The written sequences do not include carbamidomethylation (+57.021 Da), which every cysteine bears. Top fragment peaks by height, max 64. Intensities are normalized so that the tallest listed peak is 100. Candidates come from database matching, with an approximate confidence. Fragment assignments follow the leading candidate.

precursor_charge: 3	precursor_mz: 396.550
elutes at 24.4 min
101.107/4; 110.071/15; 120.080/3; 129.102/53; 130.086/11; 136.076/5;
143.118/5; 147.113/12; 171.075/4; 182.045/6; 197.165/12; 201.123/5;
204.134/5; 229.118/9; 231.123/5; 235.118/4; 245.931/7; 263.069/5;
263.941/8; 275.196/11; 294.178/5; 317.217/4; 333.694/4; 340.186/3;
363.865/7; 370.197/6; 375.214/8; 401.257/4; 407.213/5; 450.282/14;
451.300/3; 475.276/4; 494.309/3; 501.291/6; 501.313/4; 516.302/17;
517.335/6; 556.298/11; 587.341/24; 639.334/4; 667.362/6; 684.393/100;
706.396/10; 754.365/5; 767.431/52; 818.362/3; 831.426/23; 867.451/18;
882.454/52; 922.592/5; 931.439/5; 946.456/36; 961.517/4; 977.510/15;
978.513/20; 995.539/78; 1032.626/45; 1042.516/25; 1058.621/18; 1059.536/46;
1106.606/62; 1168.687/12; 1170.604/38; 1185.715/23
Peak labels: 147.11 = y1 +K, 294.18 = y2 +F, 450.28 = y3 +R, 587.34 = y4 +H, 684.39 = y5 +P, 831.43 = y6 +M[+15.9949], 946.46 = y7 +D, 1059.54 = y8 +I, 129.10 = y1-18, 130.09 = y1-17, 667.36 = y5-17, 767.43 = y6-64, 882.45 = y7-64, 995.54 = y8-64, 1042.52 = y8-17, 340.19 = b3-17, 101.11 = a1, 375.21 = parent-64^3, 110.07 = imm(H), 120.08 = imm(F)
Proposed peptides:
- KIDM[+15.9949]PHRFK (secure, 99%)
Modified residues: oxidation on M4 | Formula: C53H86N16O13S | Monoisotopic mass: 1186.6281 Da | Explained intensity: 55% | Source protein: Protein kinase C theta type (PRKCQ, Q04759) | Order taken from the database: none

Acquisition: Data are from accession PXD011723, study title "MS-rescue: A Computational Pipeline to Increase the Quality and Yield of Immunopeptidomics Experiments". Sample: Homo sapiens. Detergent lysis, W6/32 anti-HLA class I immunoprecipitation, acid elution, reversed-phase prefractionation pooled into two fractions (odd/even), nano-UPLC-MS/MS on Orbitrap Fusion Lumos, unspecific cleavage, label-free. Recorded for this sample: strain: Jurkat; material: cells; health: T-cell acute lymphoblastic leukemia; treatment: lysis with sodium deoxycholate; dose: 0.25% (w/v); extract: HLA class I immunoprecipitation (W6/32); fraction: pooled odd fractions. The peptides were measured without protease digestion. Measured on Orbitrap Fusion Lumos.